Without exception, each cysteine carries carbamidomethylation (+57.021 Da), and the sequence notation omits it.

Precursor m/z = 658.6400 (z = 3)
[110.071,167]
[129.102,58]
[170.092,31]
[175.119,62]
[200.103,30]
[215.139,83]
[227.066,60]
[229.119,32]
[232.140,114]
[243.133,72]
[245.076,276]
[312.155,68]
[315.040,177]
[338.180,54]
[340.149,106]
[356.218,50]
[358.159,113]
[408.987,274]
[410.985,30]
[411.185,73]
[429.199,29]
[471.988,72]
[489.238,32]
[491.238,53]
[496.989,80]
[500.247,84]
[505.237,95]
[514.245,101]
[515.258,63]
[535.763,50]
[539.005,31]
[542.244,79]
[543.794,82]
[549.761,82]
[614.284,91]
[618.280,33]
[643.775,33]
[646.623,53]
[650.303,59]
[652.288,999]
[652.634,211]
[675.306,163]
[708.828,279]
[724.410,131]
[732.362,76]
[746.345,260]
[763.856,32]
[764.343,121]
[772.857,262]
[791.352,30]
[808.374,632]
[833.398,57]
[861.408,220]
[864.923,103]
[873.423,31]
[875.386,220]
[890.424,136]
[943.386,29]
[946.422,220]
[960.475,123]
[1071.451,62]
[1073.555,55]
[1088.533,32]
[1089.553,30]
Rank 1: EDIAQIPTCAEAGEQEGR
Est. probability: 0.90
Formula: C79H128N24O33S
Calculated mass: 1972.8796 Da
Share of listed intensity explained: 28%
Source protein: Zinc finger protein with KRAB and SCAN domains 3 (ZKSCAN3, Q9BRR0)
Taxon: Homo sapiens
Observed mass: 1972.898 Da
Annotation: y1 175.119; b2-H2O 227.066; y2 232.140; b2 245.076; b3-H2O 340.149; b3 358.159; b4-H2O 411.185; b4 429.199; y4 489.238; y5 618.280; y12-H2O^2 643.775; p-H2O^3 652.634; y6 675.306; y7 746.345; y14-H2O^2 764.343; y8 875.386; y9 946.422

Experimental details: Material from Homo sapiens was analysed. Protease for the digest: trypsin. Peptides were fragmented with HCD.